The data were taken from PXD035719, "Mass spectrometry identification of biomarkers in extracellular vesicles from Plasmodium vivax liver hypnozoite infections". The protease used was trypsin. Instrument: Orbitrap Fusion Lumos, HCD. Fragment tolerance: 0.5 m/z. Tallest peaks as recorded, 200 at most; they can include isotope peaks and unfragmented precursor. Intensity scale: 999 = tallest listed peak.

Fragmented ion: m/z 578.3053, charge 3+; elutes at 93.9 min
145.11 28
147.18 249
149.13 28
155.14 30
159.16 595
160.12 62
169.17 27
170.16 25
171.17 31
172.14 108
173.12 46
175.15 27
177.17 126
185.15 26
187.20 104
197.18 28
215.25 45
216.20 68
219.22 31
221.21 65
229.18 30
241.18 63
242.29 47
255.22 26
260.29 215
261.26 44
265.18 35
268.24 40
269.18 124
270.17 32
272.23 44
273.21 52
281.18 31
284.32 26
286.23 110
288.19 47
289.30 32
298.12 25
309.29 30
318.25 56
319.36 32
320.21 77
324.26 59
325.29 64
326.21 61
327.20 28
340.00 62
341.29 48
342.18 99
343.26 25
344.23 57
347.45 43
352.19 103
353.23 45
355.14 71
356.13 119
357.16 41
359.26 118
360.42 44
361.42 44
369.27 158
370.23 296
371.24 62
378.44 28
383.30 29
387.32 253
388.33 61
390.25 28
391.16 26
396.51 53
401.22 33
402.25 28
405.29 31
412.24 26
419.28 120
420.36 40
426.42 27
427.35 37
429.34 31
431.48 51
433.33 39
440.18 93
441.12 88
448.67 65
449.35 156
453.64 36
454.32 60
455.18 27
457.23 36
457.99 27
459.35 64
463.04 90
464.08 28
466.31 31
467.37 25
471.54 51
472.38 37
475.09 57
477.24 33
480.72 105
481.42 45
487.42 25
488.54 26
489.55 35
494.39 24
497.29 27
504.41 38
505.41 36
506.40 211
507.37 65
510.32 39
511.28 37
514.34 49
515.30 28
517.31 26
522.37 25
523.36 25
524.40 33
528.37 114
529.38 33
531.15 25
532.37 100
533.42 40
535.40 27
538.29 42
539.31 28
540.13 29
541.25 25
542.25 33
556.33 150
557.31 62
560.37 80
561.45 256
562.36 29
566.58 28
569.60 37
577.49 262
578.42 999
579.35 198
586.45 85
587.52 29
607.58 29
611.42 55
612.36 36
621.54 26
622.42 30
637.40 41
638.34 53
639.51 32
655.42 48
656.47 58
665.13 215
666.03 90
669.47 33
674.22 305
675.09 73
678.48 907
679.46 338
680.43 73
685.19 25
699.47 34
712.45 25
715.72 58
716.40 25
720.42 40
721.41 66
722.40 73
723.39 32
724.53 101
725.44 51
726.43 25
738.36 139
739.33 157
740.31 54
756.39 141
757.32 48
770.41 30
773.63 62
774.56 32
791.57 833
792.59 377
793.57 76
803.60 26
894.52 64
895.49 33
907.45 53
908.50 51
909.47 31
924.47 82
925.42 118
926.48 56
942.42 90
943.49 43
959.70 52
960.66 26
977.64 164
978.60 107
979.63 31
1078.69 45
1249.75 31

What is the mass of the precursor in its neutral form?
1731.894 Da, where the mass equals 3 times (m/z − 1.00728).

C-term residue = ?
K, lysine.

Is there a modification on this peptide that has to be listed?
Negative.

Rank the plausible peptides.
GGGNTPGNTWLTAFVLK
Confidence: 99%
Other contenders: none found

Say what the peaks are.
147.18 y1
159.16 imm W
172.14 b3
260.29 y2
269.18 b4-NH3
286.23 b4
359.26 y3 or a5
369.27 b5-H2O
387.32 b5
388.33 b5 13C
506.40 y4
507.37 y4 13C
528.37 b11++
560.37 y5-NH3
655.42 b8
674.22 y12++
678.48 y6
679.46 y6 13C
724.53 y13++
738.36 b9-H2O
739.33 b9-NH3
740.31 b9-NH3 13C
756.39 b9
757.32 b9 13C
791.57 y7
792.59 y7 13C
924.47 b10-H2O
925.42 b10-NH3
926.48 b10-NH3 13C
942.42 b10
943.49 b10 13C
977.64 y8
978.60 y8 13C
1078.69 y9
1249.75 y11

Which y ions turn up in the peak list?
y1, y2, y4, y6, y7, y8, y9, y11, y12 and y13.

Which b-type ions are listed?
b3, b4, b5, b8, b9, b10 and b11.